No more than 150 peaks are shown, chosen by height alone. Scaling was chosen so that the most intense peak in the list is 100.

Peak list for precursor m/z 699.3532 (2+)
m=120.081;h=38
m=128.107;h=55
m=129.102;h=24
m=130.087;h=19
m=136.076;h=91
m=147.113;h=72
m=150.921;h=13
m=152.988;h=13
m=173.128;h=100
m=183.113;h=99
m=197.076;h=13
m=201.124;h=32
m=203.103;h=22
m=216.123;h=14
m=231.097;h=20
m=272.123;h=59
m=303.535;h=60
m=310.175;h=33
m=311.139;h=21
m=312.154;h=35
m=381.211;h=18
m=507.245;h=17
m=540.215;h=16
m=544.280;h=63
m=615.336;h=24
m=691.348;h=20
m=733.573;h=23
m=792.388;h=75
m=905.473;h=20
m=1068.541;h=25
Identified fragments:
mz,ion
147.113,y1
310.175,y2
381.211,y3
544.280,y4
691.348,y5
792.388,y6
905.473,y7
1068.541,y8
201.124,b2
129.102,y1-H2O
130.087,y1-NH3
183.113,b2-H2O
312.154,b3-H2O
173.128,a2
203.103,internal TE-CO
231.097,internal TE
311.139,internal FY
507.245,internal TEYL
120.081,imm. F
136.076,imm. Y
Rank 1: VTEYLTFYAYK - 99%
PTMs: none; Calculated mass: 1396.6915 Da; Bonds covered: 9 of 10; Stretches of unproven order: V1-T2

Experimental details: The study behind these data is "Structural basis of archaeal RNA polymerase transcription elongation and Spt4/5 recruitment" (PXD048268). Sample species: Pyrococcus furiosus. Experimental condition: strain: HisOnly; material: His-tag affinity eluate from cell lysate; genotype: plasmid expressing 6xHis-tag only; treatment: pulldown bait: His-tag only (control); time: 12 hours growth; medium: half-strength SME with yeast extract, peptone, pyruvate; setting: 95 °C, anaerobic. The digest was prepared with trypsin. Run on Q Exactive HF.